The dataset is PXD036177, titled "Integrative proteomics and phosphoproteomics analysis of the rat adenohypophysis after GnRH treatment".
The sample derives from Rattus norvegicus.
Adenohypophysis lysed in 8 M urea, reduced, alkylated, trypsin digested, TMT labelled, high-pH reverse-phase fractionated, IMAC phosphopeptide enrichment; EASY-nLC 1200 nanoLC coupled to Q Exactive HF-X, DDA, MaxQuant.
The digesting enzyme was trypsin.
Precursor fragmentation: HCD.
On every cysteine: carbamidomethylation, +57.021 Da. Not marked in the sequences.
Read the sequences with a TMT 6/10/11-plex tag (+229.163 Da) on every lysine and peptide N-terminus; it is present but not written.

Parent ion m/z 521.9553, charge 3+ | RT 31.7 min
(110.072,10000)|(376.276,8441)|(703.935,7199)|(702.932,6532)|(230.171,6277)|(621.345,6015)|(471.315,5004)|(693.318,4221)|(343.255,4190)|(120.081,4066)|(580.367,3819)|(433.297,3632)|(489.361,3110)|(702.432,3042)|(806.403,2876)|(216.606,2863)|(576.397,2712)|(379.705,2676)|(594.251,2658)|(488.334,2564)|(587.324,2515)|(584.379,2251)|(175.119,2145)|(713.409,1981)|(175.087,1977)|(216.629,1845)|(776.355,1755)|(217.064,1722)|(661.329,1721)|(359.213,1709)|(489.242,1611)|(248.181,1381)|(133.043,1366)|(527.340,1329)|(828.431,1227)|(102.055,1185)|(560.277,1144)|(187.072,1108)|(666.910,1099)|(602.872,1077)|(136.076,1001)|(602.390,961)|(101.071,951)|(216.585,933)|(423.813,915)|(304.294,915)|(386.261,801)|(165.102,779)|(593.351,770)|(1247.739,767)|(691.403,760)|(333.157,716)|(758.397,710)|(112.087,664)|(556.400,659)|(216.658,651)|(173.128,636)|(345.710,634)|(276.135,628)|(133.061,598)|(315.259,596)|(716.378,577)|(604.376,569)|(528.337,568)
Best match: IPSGEDCSLK (confidence 0.99)
Elemental formula: C61[13C]8H116N14[15N]2O22S | Calculated monoisotopic mass: 1562.8380 Da | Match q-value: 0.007 | Protein's organism: Rattus norvegicus | Order not fixed by the main ion series: P2-S3, G4-E5
Explained peaks:
(110.072,10000) none|(376.276,8441) y1|(703.935,7199) none|(702.932,6532) none|(230.171,6277) intact tag|(621.345,6015) none|(471.315,5004) none|(693.318,4221) none|(343.255,4190) b1|(120.081,4066) none|(580.367,3819) none|(433.297,3632) none|(489.361,3110) y2|(702.432,3042) none|(806.403,2876) none|(216.606,2863) none|(576.397,2712) y3|(379.705,2676) none|(594.251,2658) none|(488.334,2564) none|(587.324,2515) none|(584.379,2251) none|(175.119,2145) none|(713.409,1981) b5|(175.087,1977) none|(216.629,1845) none|(776.355,1755) none|(217.064,1722) none|(661.329,1721) none|(359.213,1709) none|(489.242,1611) none|(248.181,1381) none|(133.043,1366) immonium C(cam)|(527.340,1329) b3|(828.431,1227) b6|(102.055,1185) immonium E|(560.277,1144) none|(187.072,1108) none|(666.910,1099) none|(602.872,1077) none|(136.076,1001) none|(602.390,961) none|(101.071,951) none|(216.585,933) none|(423.813,915) none|(304.294,915) none|(386.261,801) none|(165.102,779) none|(593.351,770) none|(1247.739,767) none|(691.403,760) none|(333.157,716) none|(758.397,710) none|(112.087,664) none|(556.400,659) none|(216.658,651) none|(173.128,636) none|(345.710,634) none|(276.135,628) none|(133.061,598) none|(315.259,596) a1|(716.378,577) none|(604.376,569) none|(528.337,568) none